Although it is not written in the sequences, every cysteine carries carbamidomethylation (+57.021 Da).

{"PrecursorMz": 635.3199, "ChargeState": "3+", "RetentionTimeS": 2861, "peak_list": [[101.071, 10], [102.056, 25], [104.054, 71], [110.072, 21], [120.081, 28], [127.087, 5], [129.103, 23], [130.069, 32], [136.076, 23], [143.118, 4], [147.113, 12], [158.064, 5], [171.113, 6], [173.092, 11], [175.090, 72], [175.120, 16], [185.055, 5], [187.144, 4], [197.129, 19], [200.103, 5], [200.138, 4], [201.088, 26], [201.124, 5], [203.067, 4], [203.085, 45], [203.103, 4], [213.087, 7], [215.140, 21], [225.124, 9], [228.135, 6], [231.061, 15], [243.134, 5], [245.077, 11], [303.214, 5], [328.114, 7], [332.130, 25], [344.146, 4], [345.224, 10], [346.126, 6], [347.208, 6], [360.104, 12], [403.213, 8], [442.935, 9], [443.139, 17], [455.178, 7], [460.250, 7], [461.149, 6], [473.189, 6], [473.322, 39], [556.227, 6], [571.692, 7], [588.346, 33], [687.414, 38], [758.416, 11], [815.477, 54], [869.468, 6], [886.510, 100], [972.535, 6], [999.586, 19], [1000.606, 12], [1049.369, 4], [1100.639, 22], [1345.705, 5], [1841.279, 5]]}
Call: MAELDDETLAQVDAVRK
Conf.: confident
Modifications: none
Elemental formula: C79H134N22O30S
Mass error: +1.1 ppm
Share of listed intensity explained: 74%
Backbone bonds with an ion: 11 of 16
Residues the ladder does not order: M1-A2, L4-E7, A14-V15
Ion assignments: 101.071 (Imm-Q), 102.056 (Imm-E), 104.054 (Imm-M), 129.103 (y1-H2O), 143.118 (int AV-CO), 147.113 (y1), 171.113 (int AV), 173.092 (int AE-CO), 175.090 (a2), 187.144 (int TL-CO), 197.129 (int TL-H2O), 200.103 (int AQ), 200.138 (int QV-CO), 201.088 (int AE), 203.067 (int DD-CO), 203.085 (b2), 215.140 (int TL), 225.124 (int EL-H2O), 228.135 (int QV), 231.061 (int DD), 243.134 (int EL), 245.077 (int DE), 303.214 (y2), 328.114 (int DET-H2O), 332.130 (b3), 344.146 (int LDD), 346.126 (int DET), 360.104 (int DDE), 461.149 (int DDET), 473.189 (int ELDD), 473.322 (y4), 588.346 (y5), 687.414 (y6), 815.477 (y7), 886.510 (y8), 999.586 (y9), 1100.639 (y10)

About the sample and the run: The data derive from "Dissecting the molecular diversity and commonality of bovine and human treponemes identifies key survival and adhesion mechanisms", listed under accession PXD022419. The sample: material: cell pellet. enzyme=trypsin. Measurements were performed with Q Exactive as the instrument.